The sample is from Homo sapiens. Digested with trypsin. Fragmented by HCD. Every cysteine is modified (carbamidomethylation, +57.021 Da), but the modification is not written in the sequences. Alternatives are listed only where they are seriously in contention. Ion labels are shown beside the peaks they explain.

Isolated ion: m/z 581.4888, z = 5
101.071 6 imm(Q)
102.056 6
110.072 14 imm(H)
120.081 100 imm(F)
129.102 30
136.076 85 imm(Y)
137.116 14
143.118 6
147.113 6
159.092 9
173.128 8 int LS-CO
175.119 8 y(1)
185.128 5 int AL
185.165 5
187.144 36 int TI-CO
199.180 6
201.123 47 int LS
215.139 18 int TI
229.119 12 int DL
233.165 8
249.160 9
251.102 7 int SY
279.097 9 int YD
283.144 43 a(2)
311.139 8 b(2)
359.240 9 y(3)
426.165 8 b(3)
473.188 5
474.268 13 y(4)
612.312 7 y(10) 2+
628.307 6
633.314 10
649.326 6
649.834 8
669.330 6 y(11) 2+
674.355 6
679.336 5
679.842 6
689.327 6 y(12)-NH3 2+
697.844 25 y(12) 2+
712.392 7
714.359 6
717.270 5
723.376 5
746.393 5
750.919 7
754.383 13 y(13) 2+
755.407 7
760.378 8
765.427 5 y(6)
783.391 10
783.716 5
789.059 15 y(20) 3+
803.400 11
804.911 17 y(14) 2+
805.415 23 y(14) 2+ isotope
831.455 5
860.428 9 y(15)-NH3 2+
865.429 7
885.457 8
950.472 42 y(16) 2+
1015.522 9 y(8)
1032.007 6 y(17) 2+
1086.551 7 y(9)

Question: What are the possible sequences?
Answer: FYDLSSKYYQTIGNHASYYKDALR (prob. 0.99)

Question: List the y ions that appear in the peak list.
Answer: y1, y3, y4, y6, y8, y9, y10, y11, y12, y13, y14, y16, y17 and y20.

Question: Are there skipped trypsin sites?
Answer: The enzyme failed to cut after K7 and K20, giving a count of 2.

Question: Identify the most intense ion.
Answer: m/z 120.081 is assigned as imm(F), that is, the immonium ion of phenylalanine.

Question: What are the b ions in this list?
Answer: b2 and b3.